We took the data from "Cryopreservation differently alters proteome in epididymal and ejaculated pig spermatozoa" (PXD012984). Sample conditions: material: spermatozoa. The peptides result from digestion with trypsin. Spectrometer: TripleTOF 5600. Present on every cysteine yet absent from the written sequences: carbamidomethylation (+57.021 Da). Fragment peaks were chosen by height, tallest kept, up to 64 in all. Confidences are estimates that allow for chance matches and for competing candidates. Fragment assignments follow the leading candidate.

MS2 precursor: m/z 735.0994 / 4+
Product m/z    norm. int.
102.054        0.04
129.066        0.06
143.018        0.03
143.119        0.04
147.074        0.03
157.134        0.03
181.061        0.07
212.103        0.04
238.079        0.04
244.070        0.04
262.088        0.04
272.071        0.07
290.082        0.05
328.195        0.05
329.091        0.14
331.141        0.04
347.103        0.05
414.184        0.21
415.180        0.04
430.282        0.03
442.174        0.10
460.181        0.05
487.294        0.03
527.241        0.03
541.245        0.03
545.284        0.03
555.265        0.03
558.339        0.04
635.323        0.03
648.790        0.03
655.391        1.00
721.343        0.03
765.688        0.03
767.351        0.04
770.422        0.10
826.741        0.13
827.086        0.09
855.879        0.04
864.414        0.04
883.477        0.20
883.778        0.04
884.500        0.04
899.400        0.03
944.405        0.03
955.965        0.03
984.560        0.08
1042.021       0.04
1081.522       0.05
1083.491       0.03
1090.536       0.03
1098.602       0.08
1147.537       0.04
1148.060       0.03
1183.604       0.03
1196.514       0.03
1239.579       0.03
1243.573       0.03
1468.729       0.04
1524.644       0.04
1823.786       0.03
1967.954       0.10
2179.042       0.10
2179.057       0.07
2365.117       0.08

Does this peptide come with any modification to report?
No modifications to list.

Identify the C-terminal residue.
Arginine (R)

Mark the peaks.
y4 at 430.282, y5 +Q at 558.339, y6 +P at 655.391, y6++ at 328.195, y7 +D at 770.422, y9 +TL at 984.560, y10 +N at 1098.602, y16++ at 955.965, y17 +G at 1967.954, y19 +PN at 2179.042, y20++ +D at 1147.537, y21 +A at 2365.117, y22++ +L at 1239.579, y22+++ at 826.741, y23+++ +I at 864.414, b2 +EC at 290.082, b3 +G at 347.103, b4 +I at 460.181, y19-NH3++ at 1081.522, b2-H2O at 272.071, b3-H2O at 329.091, b4-H2O at 442.174, b5-H2O at 555.265, a1 at 102.054, a2 at 262.088, internal PN at 212.103

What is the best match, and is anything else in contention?
ECGILADPNGPFRDCHNTLDPQGVVR
Est. probability: 99%

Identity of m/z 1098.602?
mz=1098.602; ion=y10; description=the last 10 residues (NTLDPQGVVR), charge 1+

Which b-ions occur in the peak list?
b2, b3 and b4.

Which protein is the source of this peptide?
Fc gamma binding protein (FCGBP, A0A8D1ZJ65), residues 621 to 646 (other genes whose proteins hold it: 3).

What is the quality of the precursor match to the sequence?
Computed m/z 735.0987, giving +0.9 ppm error.